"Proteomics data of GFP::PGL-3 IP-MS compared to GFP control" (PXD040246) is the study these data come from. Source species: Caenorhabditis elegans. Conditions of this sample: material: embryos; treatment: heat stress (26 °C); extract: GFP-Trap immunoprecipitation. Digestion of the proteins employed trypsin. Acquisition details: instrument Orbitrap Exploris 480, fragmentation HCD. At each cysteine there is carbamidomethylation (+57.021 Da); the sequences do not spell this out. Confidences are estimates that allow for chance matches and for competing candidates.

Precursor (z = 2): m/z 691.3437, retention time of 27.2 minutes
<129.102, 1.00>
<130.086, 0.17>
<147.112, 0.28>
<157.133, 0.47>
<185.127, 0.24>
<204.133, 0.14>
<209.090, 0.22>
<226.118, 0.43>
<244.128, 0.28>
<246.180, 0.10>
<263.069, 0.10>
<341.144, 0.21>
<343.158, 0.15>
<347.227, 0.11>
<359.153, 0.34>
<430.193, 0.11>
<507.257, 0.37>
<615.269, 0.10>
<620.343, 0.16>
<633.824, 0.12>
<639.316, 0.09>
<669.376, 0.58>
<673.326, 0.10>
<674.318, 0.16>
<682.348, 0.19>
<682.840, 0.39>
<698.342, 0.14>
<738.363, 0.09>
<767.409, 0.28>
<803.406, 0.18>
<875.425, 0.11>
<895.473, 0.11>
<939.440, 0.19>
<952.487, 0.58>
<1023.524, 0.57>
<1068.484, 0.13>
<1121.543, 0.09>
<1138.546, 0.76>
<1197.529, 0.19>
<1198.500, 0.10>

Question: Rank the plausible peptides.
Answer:
1. DKDAGQFICTVK 0.99

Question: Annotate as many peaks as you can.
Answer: y1 at 147.112, y2 at 246.180, y3 at 347.227, y4 at 507.257, y5 at 620.343, y6 at 767.409, y7 at 895.473, y8 at 952.487, y9 at 1023.524, y10 at 1138.546, y11++ at 633.824, b2 at 244.128, b3 at 359.153, b4 at 430.193, b6 at 615.269, b8 at 875.425, y1-H2O at 129.102, y1-NH3 at 130.086, b2-H2O at 226.118, b3-H2O at 341.144

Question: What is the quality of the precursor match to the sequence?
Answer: The deviation from the calculated m/z of 691.3427 is +1.5 ppm.

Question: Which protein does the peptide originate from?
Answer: Disorganized muscle protein 1 (dim-1, Q18066), residues 497 to 508.

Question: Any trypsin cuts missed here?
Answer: Yes, 1: after K2.